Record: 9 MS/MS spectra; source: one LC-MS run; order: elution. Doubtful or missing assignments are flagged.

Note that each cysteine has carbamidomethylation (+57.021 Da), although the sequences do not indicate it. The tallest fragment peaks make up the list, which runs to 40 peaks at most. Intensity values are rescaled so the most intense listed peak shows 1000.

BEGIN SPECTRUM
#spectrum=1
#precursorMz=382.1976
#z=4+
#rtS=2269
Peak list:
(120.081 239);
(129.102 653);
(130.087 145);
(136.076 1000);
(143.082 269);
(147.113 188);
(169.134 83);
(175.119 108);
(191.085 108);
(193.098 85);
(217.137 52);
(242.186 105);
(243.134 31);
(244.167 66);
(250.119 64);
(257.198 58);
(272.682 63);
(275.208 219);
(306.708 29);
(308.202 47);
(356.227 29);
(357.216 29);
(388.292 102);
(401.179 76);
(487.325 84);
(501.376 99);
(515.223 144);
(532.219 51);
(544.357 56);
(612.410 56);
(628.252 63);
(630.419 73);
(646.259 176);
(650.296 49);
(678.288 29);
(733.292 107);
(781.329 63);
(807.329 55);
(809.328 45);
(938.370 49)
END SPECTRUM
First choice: SMREDGGYEIIKK
Certainty: 0.99
Matched intensity: 61%
Labelled peaks:
m/z 129.102: y1-H2O
m/z 130.087: y1-NH3
m/z 136.076: immonium Y
m/z 147.113: y1
m/z 191.085: a2
m/z 242.186: internal IK
m/z 243.134: internal EI
m/z 257.198: y2-H2O
m/z 275.208: y2
m/z 306.708: y5-H2O(2+)
m/z 388.292: y3
m/z 401.179: internal RED
m/z 501.376: y4
m/z 532.219: internal MRED
m/z 612.410: y5-H2O
m/z 630.419: y5
m/z 733.292: b7

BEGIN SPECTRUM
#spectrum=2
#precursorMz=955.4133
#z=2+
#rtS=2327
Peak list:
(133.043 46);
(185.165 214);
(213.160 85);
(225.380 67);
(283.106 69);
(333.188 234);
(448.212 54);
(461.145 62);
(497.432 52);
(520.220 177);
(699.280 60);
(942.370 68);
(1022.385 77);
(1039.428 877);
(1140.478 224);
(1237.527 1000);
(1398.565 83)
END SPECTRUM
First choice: LVEGNCPTPGCNYDSAR
Certainty: 0.99
Matched intensity: 92%
Labelled peaks:
m/z 133.043: immonium C(cam)
m/z 185.165: a2
m/z 213.160: b2
m/z 333.188: y3
m/z 448.212: y4
m/z 461.145: internal EGNC
m/z 520.220: y9(2+)
m/z 699.280: y12(2+)
m/z 942.370: y8
m/z 1022.385: y9-NH3
m/z 1039.428: y9
m/z 1140.478: y10
m/z 1237.527: y11

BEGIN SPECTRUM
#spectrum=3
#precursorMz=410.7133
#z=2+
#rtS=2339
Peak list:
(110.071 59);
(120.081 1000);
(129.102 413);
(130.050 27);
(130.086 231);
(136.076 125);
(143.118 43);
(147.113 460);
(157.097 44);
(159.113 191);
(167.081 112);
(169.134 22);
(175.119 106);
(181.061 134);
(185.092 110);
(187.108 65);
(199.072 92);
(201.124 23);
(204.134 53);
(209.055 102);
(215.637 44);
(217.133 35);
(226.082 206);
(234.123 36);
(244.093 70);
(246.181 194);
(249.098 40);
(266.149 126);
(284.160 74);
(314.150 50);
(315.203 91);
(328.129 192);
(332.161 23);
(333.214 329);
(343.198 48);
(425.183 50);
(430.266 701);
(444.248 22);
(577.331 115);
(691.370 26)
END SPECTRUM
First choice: ENFPSVK
Certainty: 0.99
Matched intensity: 79%
Labelled peaks:
m/z 120.081: immonium F
m/z 129.102: y1-H2O
m/z 130.086: y1-NH3
m/z 147.113: y1
m/z 157.097: internal PS-CO
m/z 159.113: internal SV-CO
m/z 167.081: internal PS-H2O
m/z 185.092: internal PS
m/z 187.108: internal SV
m/z 215.637: y4(2+)
m/z 226.082: b2-H2O
m/z 244.093: b2
m/z 246.181: y2
m/z 266.149: internal PSV-H2O
m/z 284.160: internal PSV
m/z 314.150: internal FPS-H2O
m/z 315.203: y3-H2O
m/z 332.161: internal FPS
m/z 333.214: y3
m/z 430.266: y4
m/z 577.331: y5

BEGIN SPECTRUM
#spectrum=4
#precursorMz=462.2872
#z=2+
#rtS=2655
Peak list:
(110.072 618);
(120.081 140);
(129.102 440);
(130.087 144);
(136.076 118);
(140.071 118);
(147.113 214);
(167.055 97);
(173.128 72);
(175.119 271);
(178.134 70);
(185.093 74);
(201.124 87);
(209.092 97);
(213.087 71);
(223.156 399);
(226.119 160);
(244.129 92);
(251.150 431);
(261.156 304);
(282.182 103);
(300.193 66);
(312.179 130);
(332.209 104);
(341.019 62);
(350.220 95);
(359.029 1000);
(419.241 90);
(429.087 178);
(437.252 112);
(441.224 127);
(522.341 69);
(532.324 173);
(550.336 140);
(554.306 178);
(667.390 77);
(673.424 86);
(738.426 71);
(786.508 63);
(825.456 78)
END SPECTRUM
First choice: HLVSLINK
Certainty: 0.99
Matched intensity: 56%
Labelled peaks:
m/z 110.072: immonium H
m/z 129.102: y1-H2O
m/z 130.087: y1-NH3
m/z 147.113: y1
m/z 173.128: internal SL-CO
m/z 201.124: internal SL
m/z 223.156: a2
m/z 244.129: y2-NH3
m/z 251.150: b2
m/z 261.156: y2
m/z 282.182: internal LVS-H2O
m/z 300.193: internal LVS
m/z 332.209: b6(2+)
m/z 350.220: b3
m/z 419.241: b4-H2O
m/z 437.252: b4
m/z 522.341: a5
m/z 532.324: b5-H2O
m/z 550.336: b5
m/z 673.424: y6
m/z 786.508: y7

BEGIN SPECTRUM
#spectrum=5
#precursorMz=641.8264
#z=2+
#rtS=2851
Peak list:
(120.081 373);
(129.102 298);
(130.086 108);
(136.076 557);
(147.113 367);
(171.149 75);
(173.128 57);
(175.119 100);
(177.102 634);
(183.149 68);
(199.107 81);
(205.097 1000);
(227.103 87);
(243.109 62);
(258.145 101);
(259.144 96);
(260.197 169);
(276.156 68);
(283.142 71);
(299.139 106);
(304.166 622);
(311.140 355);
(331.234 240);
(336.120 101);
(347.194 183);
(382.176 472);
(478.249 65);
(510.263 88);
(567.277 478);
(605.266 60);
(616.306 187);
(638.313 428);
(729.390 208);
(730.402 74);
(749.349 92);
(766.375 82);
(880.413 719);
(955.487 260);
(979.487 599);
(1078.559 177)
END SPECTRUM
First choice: GFVVNQAGYAEK
Certainty: 0.99
Matched intensity: 71%
Labelled peaks:
m/z 120.081: immonium F
m/z 129.102: y1-H2O
m/z 130.086: y1-NH3
m/z 136.076: immonium Y
m/z 147.113: y1
m/z 177.102: a2
m/z 205.097: b2
m/z 243.109: internal NQ
m/z 258.145: y2-H2O
m/z 276.156: y2
m/z 304.166: b3
m/z 347.194: y3
m/z 510.263: y4
m/z 567.277: y5
m/z 638.313: y6
m/z 749.349: y7-NH3
m/z 766.375: y7
m/z 880.413: y8
m/z 979.487: y9
m/z 1078.559: y10

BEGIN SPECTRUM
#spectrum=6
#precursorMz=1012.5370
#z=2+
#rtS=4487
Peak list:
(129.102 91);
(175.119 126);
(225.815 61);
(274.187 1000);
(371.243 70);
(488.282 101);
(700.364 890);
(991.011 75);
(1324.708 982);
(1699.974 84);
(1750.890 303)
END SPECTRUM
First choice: TIRPSLVELAEDPDVDVR
Certainty: 0.90
Matched intensity: 92%
Labelled peaks:
m/z 175.119: y1
m/z 274.187: y2
m/z 371.243: b3
m/z 488.282: y4
m/z 700.364: y6
m/z 1324.708: b12
m/z 1750.890: b16

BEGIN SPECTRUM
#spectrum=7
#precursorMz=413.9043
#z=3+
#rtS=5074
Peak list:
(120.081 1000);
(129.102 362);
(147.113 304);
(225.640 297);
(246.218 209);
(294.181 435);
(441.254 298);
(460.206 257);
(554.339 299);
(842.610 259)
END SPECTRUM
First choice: TKDDILLFFK
Certainty: 0.99
Matched intensity: 79%
Labelled peaks:
m/z 120.081: immonium F
m/z 129.102: y1-H2O
m/z 147.113: y1
m/z 294.181: y2
m/z 441.254: y3
m/z 460.206: b4
m/z 554.339: y4

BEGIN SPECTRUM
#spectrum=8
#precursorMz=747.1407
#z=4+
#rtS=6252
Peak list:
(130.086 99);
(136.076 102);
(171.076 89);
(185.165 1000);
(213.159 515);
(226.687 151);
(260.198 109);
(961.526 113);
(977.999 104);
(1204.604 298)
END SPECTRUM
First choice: LVASTSCSLLHTAVDLINETKLDDEIK
Certainty: 0.60
Competing matches: anything else (0.40)
Labelled peaks:
m/z 130.086: y1-NH3
m/z 185.165: a2
m/z 213.159: b2
m/z 260.198: y2
m/z 961.526: y8
m/z 1204.604: y10

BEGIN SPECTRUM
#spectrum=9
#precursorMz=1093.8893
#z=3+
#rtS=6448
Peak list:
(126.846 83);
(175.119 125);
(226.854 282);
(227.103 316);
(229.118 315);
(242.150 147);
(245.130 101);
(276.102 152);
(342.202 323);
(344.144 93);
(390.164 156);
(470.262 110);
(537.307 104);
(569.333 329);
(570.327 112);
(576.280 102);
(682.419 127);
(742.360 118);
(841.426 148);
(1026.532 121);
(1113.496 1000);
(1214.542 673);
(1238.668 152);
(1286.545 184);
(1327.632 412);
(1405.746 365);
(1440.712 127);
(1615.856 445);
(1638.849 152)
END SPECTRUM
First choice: DLLQVLPNSCALVVSTEIITPNYYQGSER
Certainty: 0.90
Matched intensity: 60%
Labelled peaks:
m/z 175.119: y1
m/z 229.118: b2
m/z 242.150: internal LQ
m/z 342.202: b3
m/z 470.262: b4
m/z 569.333: b5
m/z 576.280: y5
m/z 682.419: b6
m/z 1113.496: y9
m/z 1214.542: y10
m/z 1327.632: y11
m/z 1405.746: b13-H2O
m/z 1440.712: y12

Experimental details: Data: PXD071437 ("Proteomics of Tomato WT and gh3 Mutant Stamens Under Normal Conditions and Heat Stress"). This one is from Solanum lycopersicum. Recorded for this sample: strain: Micro-Tom; material: stamens from 10 mm floral buds. The proteins underwent trypsin digestion. Instrument used: Q Exactive.